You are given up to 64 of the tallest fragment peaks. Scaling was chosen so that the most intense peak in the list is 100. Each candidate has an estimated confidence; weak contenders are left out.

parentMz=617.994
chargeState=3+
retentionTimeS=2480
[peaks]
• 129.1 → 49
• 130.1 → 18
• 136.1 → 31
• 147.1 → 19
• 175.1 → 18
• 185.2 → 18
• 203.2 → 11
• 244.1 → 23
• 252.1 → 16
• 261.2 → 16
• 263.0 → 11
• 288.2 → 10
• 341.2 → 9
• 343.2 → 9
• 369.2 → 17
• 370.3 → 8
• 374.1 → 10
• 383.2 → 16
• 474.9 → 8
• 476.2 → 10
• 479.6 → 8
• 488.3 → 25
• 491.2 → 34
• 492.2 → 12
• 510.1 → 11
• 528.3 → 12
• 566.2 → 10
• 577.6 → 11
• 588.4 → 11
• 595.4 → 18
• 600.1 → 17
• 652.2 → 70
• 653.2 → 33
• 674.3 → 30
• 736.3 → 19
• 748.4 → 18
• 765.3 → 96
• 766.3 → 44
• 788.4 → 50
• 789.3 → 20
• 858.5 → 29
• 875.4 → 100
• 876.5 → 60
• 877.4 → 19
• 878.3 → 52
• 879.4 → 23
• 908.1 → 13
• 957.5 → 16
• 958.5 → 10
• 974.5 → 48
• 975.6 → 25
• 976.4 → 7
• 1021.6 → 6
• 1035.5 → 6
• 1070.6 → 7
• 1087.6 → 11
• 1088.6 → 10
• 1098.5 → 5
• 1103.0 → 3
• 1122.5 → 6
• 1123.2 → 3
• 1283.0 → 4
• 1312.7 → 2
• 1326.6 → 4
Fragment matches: 175.1 [y1], 252.1 [b2], 288.2 [y2], 383.2 [y3-H2O or b8++], 488.3 [y4], 652.2 [b7], 653.2 [b7 isotope], 674.3 [y6], 748.4 [y15-H2O++ or b8-NH3], 765.3 [b8], 766.3 [b8 isotope], 788.4 [y7], 789.3 [y7 isotope], 875.4 [y8], 876.5 [y8 isotope], 878.3 [b9], 879.4 [b9 isotope], 957.5 [y9-NH3], 958.5 [y9-NH3 isotope], 974.5 [y9], 975.6 [y9 isotope], 1070.6 [y10-NH3], 1087.6 [y10]
Potential peptides:
  NHSQGAGIIVSNGESILR: confident, 99%
Molecular formula: C77H130N26O27
Theoretical neutral mass: 1850.9599 Da
Share of listed intensity explained: 59%
Bond coverage: 10 of 17
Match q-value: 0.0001
Residues the ladder does not order: N1-H2, S3-G7, G13-E14, S15-I16

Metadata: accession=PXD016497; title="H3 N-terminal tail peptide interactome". Taxonomy: Xenopus laevis. Sample conditions: material: egg extract; extract: biotinylated H3.3 N-terminal tail peptide pull-down, streptavidin beads. The peptides result from digestion with trypsin. Instrument: Orbitrap Fusion, HCD. Fragment m/z values are accurate only to about 0.5.